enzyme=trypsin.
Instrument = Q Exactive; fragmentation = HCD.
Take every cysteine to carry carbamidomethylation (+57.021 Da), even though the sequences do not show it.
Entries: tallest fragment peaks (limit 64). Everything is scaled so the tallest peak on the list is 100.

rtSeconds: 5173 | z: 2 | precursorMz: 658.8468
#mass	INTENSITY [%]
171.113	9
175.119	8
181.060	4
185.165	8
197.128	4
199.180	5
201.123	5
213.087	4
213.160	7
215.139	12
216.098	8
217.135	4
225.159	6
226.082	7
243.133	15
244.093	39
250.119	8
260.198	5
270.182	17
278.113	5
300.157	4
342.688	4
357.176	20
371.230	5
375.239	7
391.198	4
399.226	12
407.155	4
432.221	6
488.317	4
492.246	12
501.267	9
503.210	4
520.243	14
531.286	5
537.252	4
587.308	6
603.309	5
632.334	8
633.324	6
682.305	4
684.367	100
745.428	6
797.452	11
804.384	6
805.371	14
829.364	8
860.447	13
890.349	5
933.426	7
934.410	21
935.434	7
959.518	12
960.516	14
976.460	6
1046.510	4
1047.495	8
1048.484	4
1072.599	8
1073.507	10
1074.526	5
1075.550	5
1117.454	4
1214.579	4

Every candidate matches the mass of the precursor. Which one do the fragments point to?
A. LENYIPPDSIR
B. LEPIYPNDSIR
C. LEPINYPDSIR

Candidate A. Matched b and y ions by option: 12 for A, 3 for B and 4 for C.

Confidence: very high
Assignments:
175.119 y1
375.239 y3
587.308 y5
684.367 y6
342.688 y6++
797.452 y7
399.226 y7++
960.516 y8
243.133 b2
357.176 b3
520.243 b4
633.324 b5
503.210 b4-NH3
215.139 a2
492.246 a4
391.198 internal NYI
407.155 internal ENY